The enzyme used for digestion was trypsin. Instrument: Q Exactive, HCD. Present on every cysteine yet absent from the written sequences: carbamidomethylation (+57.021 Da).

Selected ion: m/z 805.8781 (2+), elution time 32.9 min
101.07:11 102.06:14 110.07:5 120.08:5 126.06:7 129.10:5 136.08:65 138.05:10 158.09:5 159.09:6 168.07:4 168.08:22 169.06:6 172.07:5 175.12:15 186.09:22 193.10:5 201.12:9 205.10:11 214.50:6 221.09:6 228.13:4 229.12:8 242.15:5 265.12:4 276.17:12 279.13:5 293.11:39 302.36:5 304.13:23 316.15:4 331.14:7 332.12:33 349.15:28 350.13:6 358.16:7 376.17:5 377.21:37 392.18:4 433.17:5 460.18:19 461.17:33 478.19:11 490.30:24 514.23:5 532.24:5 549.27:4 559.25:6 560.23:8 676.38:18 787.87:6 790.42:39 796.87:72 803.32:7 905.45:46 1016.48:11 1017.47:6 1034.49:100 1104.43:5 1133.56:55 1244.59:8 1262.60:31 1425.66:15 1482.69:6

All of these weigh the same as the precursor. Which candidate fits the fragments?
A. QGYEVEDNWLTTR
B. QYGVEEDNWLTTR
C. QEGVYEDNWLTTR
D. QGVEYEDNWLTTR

Select A (QGYEVEDNWLTTR).

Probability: 99%
Fragment matches: y1 175.12; y2 276.17; y3 377.21; y4 490.30; y5 676.38; y6 790.42; y7 905.45; y8 1034.49; y9 1133.56; y10 1262.60; y11 1425.66; y12 1482.69; b2 186.09; b3 349.15; b4 478.19; y8-H2O 1016.48; y8-NH3 1017.47; y10-H2O 1244.59; b2-H2O 168.08; b2-NH3 169.06; b3-H2O 331.14; b3-NH3 332.12; b4-H2O 460.18; b4-NH3 461.17; b5-H2O 559.25; b5-NH3 560.23; b7-H2O 803.32; b9-NH3 1104.43; a1 101.07; a2 158.09; p-H2O^2+ 796.87; int GY-CO 193.10; int EV-CO 201.12; int GY 221.09; int EV 229.12; int YE-CO 265.12; int YE 293.11; int GYE 350.13; int EVE 358.16; int YEV 392.18; immonium E 102.06; immonium Y 136.08; immonium W 159.09